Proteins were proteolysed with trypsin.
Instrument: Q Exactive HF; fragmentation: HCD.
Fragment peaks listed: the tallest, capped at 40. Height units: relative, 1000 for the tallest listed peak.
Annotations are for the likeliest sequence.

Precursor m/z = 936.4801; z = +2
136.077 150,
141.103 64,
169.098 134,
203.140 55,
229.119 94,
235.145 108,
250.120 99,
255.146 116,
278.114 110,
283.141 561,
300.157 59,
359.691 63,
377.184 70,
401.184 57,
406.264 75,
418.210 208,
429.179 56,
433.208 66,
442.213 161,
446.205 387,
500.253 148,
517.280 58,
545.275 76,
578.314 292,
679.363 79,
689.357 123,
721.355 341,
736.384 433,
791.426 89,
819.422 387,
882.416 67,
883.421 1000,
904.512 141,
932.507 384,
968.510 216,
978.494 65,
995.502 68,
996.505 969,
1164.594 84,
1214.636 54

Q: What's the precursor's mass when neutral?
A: 1870.946 Da, where the mass equals 2 times (m/z − 1.00728).

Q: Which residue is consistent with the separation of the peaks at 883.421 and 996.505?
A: Here the gap is 113.084, a match for leucine or isoleucine (L/I) with its residue mass of 113.084.

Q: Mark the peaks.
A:
* 203.140 = y2
* 406.264 = b1
* 578.314 = b3
* 679.363 = b4
* 736.384 = b5
* 883.421 = b6
* 996.505 = b7
* 1164.594 = b9
* 819.422 = b6-64
* 932.507 = b7-64
* 978.494 = b7-18
* 1214.636 = b10-64
* 968.510 = a7
* 141.103 = internal-PA-28
* 169.098 = internal-PA
* 229.119 = internal-VE
* 250.120 = internal-NY-28
* 278.114 = internal-NY
* 283.141 = internal-PAN
* 300.157 = internal-VEA
* 377.184 = internal-NYV
* 446.205 = internal-PANY
* 545.275 = internal-PANYV
* 136.077 = Y immonium

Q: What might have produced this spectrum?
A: [TMTpro]-TGDTGM[Oxidation]LPANYVEAI (firm)